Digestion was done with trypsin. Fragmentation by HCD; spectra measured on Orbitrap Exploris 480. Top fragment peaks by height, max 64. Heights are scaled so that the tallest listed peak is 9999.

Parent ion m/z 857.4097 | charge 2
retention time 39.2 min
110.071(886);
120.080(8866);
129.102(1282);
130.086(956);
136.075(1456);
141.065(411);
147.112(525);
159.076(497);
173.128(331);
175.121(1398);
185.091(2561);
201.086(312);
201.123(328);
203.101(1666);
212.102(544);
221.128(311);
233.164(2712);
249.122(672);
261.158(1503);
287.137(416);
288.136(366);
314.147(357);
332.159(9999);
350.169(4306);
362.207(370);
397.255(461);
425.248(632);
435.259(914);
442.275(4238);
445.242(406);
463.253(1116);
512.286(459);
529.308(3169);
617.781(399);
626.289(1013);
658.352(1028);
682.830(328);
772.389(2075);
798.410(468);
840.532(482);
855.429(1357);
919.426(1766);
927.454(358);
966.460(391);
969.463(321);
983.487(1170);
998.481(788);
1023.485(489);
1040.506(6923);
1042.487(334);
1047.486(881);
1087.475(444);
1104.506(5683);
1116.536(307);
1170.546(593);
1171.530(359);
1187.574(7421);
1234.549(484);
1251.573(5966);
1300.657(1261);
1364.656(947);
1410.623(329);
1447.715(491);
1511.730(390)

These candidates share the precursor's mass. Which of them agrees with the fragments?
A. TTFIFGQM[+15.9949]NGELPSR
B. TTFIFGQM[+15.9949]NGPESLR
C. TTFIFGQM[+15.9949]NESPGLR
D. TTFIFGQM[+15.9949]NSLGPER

Answer: C (TTFIFGQM[+15.9949]NESPGLR).

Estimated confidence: 99%
Identified fragments:
| m/z | ion |
|---|---|
| 175.121 | y1 +R |
| 442.275 | y4 +PGL |
| 529.308 | y5 +S |
| 658.352 | y6 +E |
| 772.389 | y7 +N |
| 919.426 | y8 +M[+15.9949] |
| 1047.486 | y9 +Q |
| 1104.506 | y10 +G |
| 1251.573 | y11 +F |
| 626.289 | y11^2 |
| 1364.656 | y12 +I |
| 682.830 | y12^2 |
| 1511.730 | y13 +F |
| 203.101 | b2 +TT |
| 350.169 | b3 +F |
| 463.253 | b4 +I |
| 425.248 | y4-NH3 |
| 512.286 | y5-NH3 |
| 855.429 | y8-CH4SO |
| 983.487 | y9-CH4SO |
| 1040.506 | y10-CH4SO |
| 1087.475 | y10-NH3 |
| 1187.574 | y11-CH4SO |
| 1234.549 | y11-NH3 |
| 617.781 | y11-NH3^2 |
| 1300.657 | y12-CH4SO |
| 185.091 | b2-H2O |
| 332.159 | b3-H2O |
| 445.242 | b4-H2O |
| 435.259 | a4 |
| 221.128 | int(TF-CO) |
| 233.164 | int(FI-CO) |
| 249.122 | int(TF) |
| 261.158 | int(FI) |
| 362.207 | int(TFI) |
| 120.080 | imm(F) |